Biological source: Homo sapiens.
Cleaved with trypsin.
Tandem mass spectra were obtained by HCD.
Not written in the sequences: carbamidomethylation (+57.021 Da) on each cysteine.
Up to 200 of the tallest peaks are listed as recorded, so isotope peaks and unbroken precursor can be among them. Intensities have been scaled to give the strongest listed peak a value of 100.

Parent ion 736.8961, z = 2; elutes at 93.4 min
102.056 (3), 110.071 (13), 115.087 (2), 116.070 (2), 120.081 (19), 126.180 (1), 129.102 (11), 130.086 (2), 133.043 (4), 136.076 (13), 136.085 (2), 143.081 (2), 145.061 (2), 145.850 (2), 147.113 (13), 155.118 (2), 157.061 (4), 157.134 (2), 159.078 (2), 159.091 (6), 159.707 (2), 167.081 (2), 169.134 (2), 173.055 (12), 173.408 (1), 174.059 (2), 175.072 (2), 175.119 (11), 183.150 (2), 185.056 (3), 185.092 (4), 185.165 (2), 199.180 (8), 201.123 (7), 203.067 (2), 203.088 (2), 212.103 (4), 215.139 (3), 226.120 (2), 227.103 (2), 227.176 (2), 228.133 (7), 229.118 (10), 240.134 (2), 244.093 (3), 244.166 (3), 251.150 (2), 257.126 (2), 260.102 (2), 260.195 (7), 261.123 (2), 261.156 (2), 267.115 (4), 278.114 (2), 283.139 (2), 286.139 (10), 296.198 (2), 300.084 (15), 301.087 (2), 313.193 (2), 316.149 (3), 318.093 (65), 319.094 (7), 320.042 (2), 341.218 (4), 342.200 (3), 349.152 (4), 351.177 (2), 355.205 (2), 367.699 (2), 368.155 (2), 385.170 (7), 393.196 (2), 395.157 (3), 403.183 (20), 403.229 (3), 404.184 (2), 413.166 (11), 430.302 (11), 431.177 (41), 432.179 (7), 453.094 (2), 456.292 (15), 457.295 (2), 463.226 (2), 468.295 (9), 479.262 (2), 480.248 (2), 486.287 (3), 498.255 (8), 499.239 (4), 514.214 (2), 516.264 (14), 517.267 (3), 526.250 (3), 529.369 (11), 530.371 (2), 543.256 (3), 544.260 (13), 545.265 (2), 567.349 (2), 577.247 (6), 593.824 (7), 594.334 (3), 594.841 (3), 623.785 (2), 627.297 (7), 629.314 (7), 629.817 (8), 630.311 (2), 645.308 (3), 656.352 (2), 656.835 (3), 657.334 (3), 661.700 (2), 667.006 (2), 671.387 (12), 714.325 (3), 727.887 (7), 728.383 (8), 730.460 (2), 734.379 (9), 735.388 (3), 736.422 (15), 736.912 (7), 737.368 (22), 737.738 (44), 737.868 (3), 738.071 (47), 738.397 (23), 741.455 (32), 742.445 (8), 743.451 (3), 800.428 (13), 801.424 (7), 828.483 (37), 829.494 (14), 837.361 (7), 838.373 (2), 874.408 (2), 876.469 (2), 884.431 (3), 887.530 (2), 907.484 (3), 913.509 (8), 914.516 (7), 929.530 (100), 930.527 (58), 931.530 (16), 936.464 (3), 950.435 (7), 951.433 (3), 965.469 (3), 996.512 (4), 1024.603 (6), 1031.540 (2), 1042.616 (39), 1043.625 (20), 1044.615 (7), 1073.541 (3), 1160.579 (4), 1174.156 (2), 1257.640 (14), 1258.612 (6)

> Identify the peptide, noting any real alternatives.
  N(+0.98)SDLLTSPDVGLLK (confident)

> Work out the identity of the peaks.
y1 147.113; y2 260.195; y4 430.302; y5 529.369; y7 741.455; y8 828.483; y9 929.530; y10 1042.616; b2 203.067; b3 318.093; b4 431.177; b5 544.260; b6 645.308; y1-H2O 129.102; y1-NH3 130.086; y10-H2O 1024.603; b2-H2O 185.056; b3-H2O 300.084; b4-H2O 413.166; b5-H2O 526.250; b6-H2O 627.297; b7-H2O 714.325; a2 175.072; a4 403.183; a5 516.264; parent-H2O 2+ 727.887; parent-NH3 2+ 728.383; internal SP-H2O 167.081; internal SP 185.092; internal LL-CO 199.180; internal DL-CO 201.123; internal LT 215.139; internal LL 227.176; internal DL 229.118; internal TSP 286.139; internal SDL 316.149; internal DLL 342.200; b3-H2O M+1 301.087; b3 M+1 319.094; a4 M+1 404.184; b4 M+1 432.179; a5 M+1 517.267; y5 M+1 530.371; b5 M+1 545.265; y9 M+1 930.527; y9 M+2 931.530; y10 M+1 1043.625

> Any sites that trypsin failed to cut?
Missed cleavages: none.

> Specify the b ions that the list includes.
b2, b3, b4, b5 and b6.

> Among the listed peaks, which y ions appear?
y1, y2, y4, y5, y7, y8, y9 and y10.